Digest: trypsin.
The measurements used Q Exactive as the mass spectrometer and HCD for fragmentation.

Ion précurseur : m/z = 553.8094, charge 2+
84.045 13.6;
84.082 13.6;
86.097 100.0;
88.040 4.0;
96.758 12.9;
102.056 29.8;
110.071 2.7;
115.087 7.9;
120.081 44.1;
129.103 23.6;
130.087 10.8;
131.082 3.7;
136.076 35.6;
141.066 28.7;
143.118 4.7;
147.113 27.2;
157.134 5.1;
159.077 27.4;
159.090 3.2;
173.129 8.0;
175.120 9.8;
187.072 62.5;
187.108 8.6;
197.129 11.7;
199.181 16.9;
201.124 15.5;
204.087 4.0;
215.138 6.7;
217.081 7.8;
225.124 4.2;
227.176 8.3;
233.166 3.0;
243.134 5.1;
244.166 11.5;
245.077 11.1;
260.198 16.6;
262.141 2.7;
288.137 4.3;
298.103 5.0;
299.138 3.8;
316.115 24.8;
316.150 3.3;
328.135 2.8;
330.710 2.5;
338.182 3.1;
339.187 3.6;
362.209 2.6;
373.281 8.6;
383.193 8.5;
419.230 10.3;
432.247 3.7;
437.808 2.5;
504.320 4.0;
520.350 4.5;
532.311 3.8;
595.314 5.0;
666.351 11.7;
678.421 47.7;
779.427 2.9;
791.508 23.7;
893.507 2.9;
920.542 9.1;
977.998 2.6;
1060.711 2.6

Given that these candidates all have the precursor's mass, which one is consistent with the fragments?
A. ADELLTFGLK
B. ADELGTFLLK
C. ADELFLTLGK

Answer: B (ADELGTFLLK).

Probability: 0.99
Annotated peaks: 84.045 imm(E-18), 84.082 imm(K-17), 86.097 imm(L/I), 88.040 imm(D), 102.056 imm(E), 120.081 imm(F), 129.103 y1-18, 130.087 y1-17, 147.113 y1, 159.077 a2, 187.072 b2, 199.181 LL-28 internal, 215.138 EL-28 internal, 217.081 DE-28 internal, 225.124 EL-18 internal, 227.176 LL internal, 243.134 EL internal, 245.077 DE internal, 260.198 y2, 298.103 b3-18, 316.115 b3, 330.710 y6-18^2, 362.209 TFL internal, 373.281 y3, 419.230 LGTF internal, 520.350 y4, 678.421 y6, 791.508 y7, 920.542 y8